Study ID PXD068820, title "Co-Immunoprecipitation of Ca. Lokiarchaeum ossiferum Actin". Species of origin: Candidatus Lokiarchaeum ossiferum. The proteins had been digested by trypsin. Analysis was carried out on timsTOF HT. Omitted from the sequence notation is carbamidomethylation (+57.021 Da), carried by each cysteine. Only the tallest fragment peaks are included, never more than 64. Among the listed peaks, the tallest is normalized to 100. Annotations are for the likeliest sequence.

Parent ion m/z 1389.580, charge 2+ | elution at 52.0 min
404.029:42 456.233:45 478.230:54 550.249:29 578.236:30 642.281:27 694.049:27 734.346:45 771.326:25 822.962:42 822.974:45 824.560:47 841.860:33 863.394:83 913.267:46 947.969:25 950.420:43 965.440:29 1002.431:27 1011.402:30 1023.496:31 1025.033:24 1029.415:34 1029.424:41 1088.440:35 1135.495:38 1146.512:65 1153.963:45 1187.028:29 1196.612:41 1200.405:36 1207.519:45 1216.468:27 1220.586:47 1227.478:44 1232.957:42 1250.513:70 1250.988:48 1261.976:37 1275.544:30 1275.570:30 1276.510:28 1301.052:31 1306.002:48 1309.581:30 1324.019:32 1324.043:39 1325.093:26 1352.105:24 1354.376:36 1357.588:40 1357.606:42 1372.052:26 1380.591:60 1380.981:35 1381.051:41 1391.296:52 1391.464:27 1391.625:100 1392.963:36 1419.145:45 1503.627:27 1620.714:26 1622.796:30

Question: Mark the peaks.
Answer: [(642.281, "y5"), (734.346, "b6"), (771.326, "y6"), (863.394, "b7"), (1011.402, "y8-H2O"), (1029.415, "y8"), (1146.512, "b10"), (1250.513, "b21(2+)"), (1275.544, "b11"), (1324.043, "b22(2+)"), (1357.588, "parent-CH4SO(2+)"), (1380.591, "parent-H2O(2+)"), (1503.627, "y12"), (1620.714, "b14")]

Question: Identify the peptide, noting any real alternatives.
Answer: EYDVAREPGEEPTFEEEEEM[Oxidation]SFL
Estimated confidence: 99%

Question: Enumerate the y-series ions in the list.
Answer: y5, y6, y8 and y12.